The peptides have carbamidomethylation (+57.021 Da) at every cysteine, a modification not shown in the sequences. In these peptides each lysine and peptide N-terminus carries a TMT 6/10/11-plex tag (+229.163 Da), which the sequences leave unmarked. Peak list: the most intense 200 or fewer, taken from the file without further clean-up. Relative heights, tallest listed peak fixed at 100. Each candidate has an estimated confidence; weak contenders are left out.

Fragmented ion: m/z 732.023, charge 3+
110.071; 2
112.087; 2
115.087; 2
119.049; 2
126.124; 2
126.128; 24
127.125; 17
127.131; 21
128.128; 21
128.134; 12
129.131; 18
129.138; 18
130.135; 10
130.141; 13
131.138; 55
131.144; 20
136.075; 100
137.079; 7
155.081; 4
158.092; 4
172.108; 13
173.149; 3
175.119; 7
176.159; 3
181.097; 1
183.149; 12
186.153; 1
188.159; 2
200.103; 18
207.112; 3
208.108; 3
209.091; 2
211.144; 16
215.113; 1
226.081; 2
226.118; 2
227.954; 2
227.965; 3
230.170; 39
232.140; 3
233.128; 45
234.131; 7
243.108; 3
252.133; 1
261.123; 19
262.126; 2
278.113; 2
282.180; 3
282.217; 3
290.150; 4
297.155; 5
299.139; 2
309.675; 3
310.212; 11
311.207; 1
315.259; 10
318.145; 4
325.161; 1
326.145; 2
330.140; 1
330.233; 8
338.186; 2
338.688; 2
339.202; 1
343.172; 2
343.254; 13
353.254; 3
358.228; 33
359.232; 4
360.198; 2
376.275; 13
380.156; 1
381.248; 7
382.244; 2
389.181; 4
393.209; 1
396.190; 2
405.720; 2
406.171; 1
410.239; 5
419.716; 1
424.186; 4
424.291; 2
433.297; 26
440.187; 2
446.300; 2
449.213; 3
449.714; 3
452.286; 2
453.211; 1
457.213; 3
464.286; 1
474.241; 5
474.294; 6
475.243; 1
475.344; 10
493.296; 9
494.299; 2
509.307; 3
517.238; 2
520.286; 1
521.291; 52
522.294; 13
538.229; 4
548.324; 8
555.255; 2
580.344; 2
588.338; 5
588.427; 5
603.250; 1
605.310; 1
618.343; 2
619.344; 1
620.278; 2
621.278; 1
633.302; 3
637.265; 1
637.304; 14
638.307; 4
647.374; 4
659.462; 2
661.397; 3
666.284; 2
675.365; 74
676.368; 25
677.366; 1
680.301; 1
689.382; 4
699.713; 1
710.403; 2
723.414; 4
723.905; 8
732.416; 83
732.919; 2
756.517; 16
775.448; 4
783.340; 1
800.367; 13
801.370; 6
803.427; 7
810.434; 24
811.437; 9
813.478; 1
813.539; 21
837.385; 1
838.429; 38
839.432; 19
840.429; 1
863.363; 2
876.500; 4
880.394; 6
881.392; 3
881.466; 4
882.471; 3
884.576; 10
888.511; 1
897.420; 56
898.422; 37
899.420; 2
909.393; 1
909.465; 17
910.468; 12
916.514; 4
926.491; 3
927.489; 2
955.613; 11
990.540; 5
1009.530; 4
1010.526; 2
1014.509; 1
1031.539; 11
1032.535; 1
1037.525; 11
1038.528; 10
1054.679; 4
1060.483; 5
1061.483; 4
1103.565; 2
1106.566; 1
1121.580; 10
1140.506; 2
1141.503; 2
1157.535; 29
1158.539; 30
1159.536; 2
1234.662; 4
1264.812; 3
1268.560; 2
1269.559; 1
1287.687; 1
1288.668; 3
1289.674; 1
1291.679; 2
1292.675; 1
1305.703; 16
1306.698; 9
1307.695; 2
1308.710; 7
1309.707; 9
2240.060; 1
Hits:
- QYPGYAQPYPYYNQGR: very high
Molecular formula: C100[13C]4H141N24[15N]O28 | Explained intensity: 69% | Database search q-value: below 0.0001 | Observed mass: 2193.047 Da
Marked peaks: 136.075 immonium Y | 675.365 b4 | 897.420 y7 | 131.138 reporter ion | 521.291 b2 | 233.128 int YP-CO | 230.170 cleaved tag | 838.429 b5 | 898.422 y7 iso1 | 358.228 b1 | 1158.539 y9 iso1 | 1157.535 y9 | 676.368 b4 iso1 | 810.434 a5 | 126.128 reporter ion | 127.131 reporter ion | 128.128 reporter ion | 131.144 reporter ion | 261.123 int YP | 839.432 b5 iso1 | 200.103 int AQ | 129.138 reporter ion | 129.131 reporter ion | 127.125 reporter ion | 909.465 b6 | 637.304 y5 | 522.294 b2 iso1 | 130.141 reporter ion | 172.108 int AQ-CO | 800.367 y6 | 128.134 reporter ion | 910.468 b6 iso1 | 1037.525 b7 | 1038.528 b7 iso1 | 130.135 reporter ion | 811.437 a5 iso1 | 493.296 a2 | 330.233 a1 | 175.119 y1 | 234.131 int YP-CO iso1 | 137.079 immonium Y iso1 | 801.370 y6 iso1 | 880.394 y7-NH3 | 474.241 y4 | 1060.483 y8 | 297.155 int AQP | 1061.483 y8 iso1 | 638.307 y5 iso1 | 424.186 int YPY | 881.466 a6 | 158.092 y1-NH3 | 389.181 int QPY | 318.145 int YPG | 155.081 int PG | 359.232 b1 iso1 | 538.229 int PYYN | 647.374 a4 | 1009.530 a7 | 232.140 y2 | 457.213 y4-NH3 | 881.392 y7-NH3 iso1 | 449.213 y7++ | 882.471 a6 iso1 | 449.714 y7++ iso1 | 243.108 int NQ | 666.284 int PYYNQ | 620.278 y5-NH3 | 1010.526 a7 iso1 | 899.420 y7 iso2 | 494.299 a2 iso1 | 1141.503 y9-NH3 iso1 | 278.113 int YN | 618.343 b3 | 517.238 int PGYAQ | 343.172 y3-NH3 | 226.118 int QP | 1159.536 y9 iso2 | 112.087 immonium R-NH3 | 1268.560 y10-NH3 | 262.126 int YP iso1 | 360.198 y3 | 1140.506 y9-NH3 | 126.124 reporter ion | 1269.559 y10-NH3 iso1 | 621.278 y5-NH3 iso1 | 215.113 y2-NH3 | 475.243 y4 iso1 | 677.366 b4 iso2 | 837.385 y14++ | 619.344 b3 iso1 | 840.429 b5 iso2 | 783.340 y6-NH3 | 406.171 int YNQ

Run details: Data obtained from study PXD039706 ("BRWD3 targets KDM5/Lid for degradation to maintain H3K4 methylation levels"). The origin of the sample is Drosophila melanogaster. Recorded for this sample: material: embryos; time: 18-24 h after egg laying; extract: anti-HA immunoprecipitation; mixed conditions: BRWD3-HA IP and Oregon-R control IP, 3 replicates each. The protein sample was treated with trypsin for digestion. MS2 spectra: HCD, acquired on Orbitrap Fusion.